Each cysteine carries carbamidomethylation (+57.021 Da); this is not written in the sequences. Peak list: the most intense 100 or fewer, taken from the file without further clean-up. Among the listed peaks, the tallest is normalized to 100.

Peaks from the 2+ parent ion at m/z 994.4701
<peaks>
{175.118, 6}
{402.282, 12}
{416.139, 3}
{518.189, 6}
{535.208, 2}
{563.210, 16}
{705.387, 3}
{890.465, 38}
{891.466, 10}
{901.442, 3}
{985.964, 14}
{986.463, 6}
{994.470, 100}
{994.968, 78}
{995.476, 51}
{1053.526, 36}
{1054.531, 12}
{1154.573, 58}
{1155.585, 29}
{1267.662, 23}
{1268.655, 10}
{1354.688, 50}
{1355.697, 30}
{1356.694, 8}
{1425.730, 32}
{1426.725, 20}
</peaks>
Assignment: ADDNFASLTYGQTSDKVR, 0.99
Chemical formula: C84H130N24O32
Precursor mass error: -1.3 ppm
Share of listed intensity explained: 99%
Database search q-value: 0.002
Protein match: Outer membrane protein H1 (oprH, Q88NM2)
Location: 24-41
Precursor neutral mass: 1986.926 Da
Specificity: one end was not made by the enzyme
Order taken from the database: A1-D2, D3-N4, G11-Q12, T13-D15, K16-V17
Fragment ions:
994.470	p++
994.968	p++ isotope
1154.573	y10+
995.476	p++ 2nd isotope
1354.688	y12+
890.465	y8+
1053.526	y9+
1425.730	y13+
1355.697	y12+ isotope
1155.585	y10+ isotope
1267.662	y11+
1426.725	y13+ isotope
563.210	b5+
985.964	p-NH3++
402.282	y3+
1054.531	y9+ isotope
1268.655	y11+ isotope
891.466	y8+ isotope
1356.694	y12+ 2nd isotope
175.118	y1+
986.463	p-NH3++ isotope
416.139	b4+
705.387	y6+
901.442	y16++

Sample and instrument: The sample material stems from Pseudomonas putida KT2440. Conditions of this sample: strain: PaW85 (KT2440 isogenic); material: whole cells; genotype: wild type; medium: M9 glucose + casamino acids; time: mid-log phase. Proteolysis: trypsin. Instrument | LTQ Orbitrap XL.